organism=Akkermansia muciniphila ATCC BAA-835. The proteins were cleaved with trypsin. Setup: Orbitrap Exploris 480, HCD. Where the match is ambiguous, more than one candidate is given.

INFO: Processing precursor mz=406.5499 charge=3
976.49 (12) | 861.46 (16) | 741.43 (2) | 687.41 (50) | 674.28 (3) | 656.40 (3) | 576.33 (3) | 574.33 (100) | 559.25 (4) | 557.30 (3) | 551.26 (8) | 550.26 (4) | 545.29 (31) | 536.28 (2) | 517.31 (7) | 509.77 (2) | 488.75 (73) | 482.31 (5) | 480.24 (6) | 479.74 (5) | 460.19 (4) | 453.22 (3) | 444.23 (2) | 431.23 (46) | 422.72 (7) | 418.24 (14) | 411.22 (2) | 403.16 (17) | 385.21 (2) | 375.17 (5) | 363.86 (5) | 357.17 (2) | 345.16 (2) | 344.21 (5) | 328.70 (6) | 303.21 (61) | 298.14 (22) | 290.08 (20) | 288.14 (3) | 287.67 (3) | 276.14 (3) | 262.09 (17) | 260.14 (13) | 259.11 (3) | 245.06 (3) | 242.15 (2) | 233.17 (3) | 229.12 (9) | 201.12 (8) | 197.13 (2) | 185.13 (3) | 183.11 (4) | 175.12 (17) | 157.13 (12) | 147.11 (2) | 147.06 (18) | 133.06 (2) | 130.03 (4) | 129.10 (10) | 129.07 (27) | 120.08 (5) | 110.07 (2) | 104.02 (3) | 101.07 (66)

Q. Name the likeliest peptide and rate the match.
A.
1. GALDC(+71.04)LGVDKR | highly likely

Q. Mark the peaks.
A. [(101.07, "a2+"), (129.07, "b2+"), (157.13, "int AL-CO"), (175.12, "y1+"), (185.13, "int AL"), (201.12, "int LD-CO"), (229.12, "int LD"), (242.15, "b3+"), (260.14, "int C(+71.04)L-CO"), (262.09, "int DC(+71.04)-CO"), (287.67, "y5++"), (288.14, "int C(+71.04)L"), (290.08, "int DC(+71.04)"), (303.21, "y2+"), (344.21, "y6++"), (345.16, "int C(+71.04)LG"), (363.86, "y9+++"), (385.21, "int LGVD"), (403.16, "int LDC(+71.04)"), (418.24, "y3+"), (422.72, "y7-NH3++"), (431.23, "y7++"), (444.23, "int C(+71.04)LGV"), (460.19, "int DC(+71.04)LG"), (479.74, "y8-H2O++"), (480.24, "y8-NH3++"), (488.75, "y8++"), (517.31, "y4+"), (536.28, "y9-H2O++"), (545.29, "y9++"), (557.30, "y5-NH3+"), (574.33, "y5+"), (687.41, "y6+"), (861.46, "y7+"), (976.49, "y8+")]